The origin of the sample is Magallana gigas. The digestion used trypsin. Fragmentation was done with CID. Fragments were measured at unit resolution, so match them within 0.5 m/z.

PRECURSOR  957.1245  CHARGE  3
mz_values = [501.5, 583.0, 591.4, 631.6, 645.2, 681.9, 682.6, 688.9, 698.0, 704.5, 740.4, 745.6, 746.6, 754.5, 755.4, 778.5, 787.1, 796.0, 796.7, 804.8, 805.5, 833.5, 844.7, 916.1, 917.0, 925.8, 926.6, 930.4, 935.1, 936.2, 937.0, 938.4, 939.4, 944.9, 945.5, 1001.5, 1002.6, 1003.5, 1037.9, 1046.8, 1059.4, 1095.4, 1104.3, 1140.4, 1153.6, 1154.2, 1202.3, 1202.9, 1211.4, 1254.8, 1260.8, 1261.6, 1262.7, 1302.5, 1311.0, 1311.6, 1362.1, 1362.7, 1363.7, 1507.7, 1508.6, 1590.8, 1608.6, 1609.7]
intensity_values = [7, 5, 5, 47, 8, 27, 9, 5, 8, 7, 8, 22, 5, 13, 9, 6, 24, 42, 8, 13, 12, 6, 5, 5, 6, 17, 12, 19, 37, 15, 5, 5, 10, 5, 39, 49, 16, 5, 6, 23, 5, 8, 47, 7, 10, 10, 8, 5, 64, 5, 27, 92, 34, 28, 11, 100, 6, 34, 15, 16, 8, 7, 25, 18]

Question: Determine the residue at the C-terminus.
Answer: K, that is, lysine.

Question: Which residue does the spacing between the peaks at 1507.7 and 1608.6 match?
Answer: The gap is 100.9, which matches threonine (T), residue mass 101.0.

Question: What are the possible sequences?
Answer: TM[Oxidation]TVDVDSSYAHALTPYPAEITQSQK, 0.99

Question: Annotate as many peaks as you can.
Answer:
y9^2+ 501.5
y10^2+ 583.0
y5 591.4
y11^2+ 631.6
b6-H2O 645.2
y12^2+ 681.9
b13-H2O^2+ 688.9
b13^2+ or y19^3+ 698.0
y6 704.5
b14-H2O^2+ 745.6
b14^2+ 754.5
b7 778.5
b15-H2O^2+ 796.0
b15^2+ 804.8
b17-H2O^2+ 925.8
b17^2+ 935.1
y9 1001.5
y9 isotope 1002.6
y19^2+ 1046.8
y20^2+ 1104.3
y21^2+ 1153.6
y22-H2O^2+ 1202.3
y22^2+ 1211.4
b23^2+ 1254.8
y23^2+ 1260.8
y11 1261.6
y11 isotope 1262.7
y24^2+ 1311.6
b25^2+ 1362.1
y12 1362.7
y12 isotope 1363.7
b14 1507.7
b14 isotope 1508.6
b15-H2O 1590.8
b15 1608.6
b15 isotope 1609.7

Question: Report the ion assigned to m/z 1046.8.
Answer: Peak m/z 1046.8 -> y19^2+: the last 19 residues (SSYAHALTPYPAEITQSQK), charge 2+.

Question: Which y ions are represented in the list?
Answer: y5, y6, y9, y10, y11, y12, y19, y20, y21, y22, y23 and y24.

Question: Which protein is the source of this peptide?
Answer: Dolichyl-diphosphooligosaccharide--protein glycosyltransferase subunit 1 (A0A8W8LRU3), residues 120 to 145; number of other genes with the same peptide: 3.

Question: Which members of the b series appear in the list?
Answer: b7, b14, b15, b17, b23 and b25.